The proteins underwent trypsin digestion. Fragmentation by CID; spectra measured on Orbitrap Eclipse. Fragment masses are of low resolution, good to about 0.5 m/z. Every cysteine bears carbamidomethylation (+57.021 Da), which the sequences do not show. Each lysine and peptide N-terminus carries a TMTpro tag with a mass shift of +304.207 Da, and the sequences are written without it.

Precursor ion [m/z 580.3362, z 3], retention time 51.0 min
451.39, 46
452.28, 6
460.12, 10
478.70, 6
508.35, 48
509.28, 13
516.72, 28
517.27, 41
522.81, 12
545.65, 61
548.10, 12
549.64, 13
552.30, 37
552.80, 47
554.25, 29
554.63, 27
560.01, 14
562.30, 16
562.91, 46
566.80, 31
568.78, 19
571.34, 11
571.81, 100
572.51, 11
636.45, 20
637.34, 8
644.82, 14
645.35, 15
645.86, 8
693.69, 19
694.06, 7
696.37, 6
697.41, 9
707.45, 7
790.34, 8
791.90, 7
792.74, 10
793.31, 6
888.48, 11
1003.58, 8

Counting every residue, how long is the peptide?
11 residues in total.

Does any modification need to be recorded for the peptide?
No modification to report.

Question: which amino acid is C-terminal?
K, that is, lysine.

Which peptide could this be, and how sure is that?
EQAQSALAQGK
Probability correct: 0.99

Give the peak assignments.
  451.39 y1+
  452.28 y1+ M+1
  460.12 b6++
  508.35 y2+
  509.28 y2+ M+1
  517.27 b7++
  552.80 b8++
  554.25 y8++
  562.30 b2+
  636.45 y3+
  637.34 y3+ M+1
  707.45 y4+

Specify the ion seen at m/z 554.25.
The identity of the m/z 554.25 peak is y8++: the last 8 residues (QSALAQGK), charge 2+.

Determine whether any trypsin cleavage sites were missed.
No.

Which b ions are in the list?
b2, b6, b7 and b8.